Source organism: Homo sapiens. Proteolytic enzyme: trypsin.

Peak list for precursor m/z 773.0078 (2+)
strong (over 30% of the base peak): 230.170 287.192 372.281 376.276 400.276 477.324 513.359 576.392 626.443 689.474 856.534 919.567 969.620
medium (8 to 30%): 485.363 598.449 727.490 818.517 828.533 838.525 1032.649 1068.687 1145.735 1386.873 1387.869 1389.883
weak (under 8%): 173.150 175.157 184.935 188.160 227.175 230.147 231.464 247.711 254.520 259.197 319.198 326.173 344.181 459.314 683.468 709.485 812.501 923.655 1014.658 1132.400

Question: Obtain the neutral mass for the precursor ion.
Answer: Neutral mass: 1544.001 Da; formula: (m/z − 1.00728) × 2.

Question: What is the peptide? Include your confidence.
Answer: {"[TMT6plex]-GILLTELVTK[TMT6plex]": "99%"}

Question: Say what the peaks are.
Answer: 376.276: y1 +K[TMT6plex] | 477.324: y2 +T | 576.392: y3 +V | 689.474: y4 +L | 818.517: y5 +E | 919.567: y6 +T | 1032.649: y7 +L | 1145.735: y8 +L | 287.192: b1 +[TMT6plex]-G | 400.276: b2 +I | 513.359: b3 +L | 626.443: b4 +L | 727.490: b5 +T | 856.534: b6 +E | 969.620: b7 +L | 1068.687: b8 +V | 459.314: y2-H2O | 709.485: b5-H2O | 838.525: b6-H2O | 259.197: a1 | 372.281: a2 | 485.363: a3 | 598.449: a4 | 828.533: a6 | 227.175: internal-IL | 326.173: internal-LTE-H2O | 344.181: internal-LTE | 230.170: tag ion

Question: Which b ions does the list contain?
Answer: b1, b2, b3, b4, b5, b6, b7 and b8.

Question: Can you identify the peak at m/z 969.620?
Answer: The signal at m/z 969.620 corresponds to b7, namely the first 7 residues (GILLTEL), charge 1+.

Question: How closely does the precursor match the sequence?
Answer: By calculation the m/z is 773.0050, which means an error of +3.6 ppm.

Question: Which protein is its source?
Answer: Tyrosine-protein kinase Fyn (FYN, P06241), residues 453 to 462.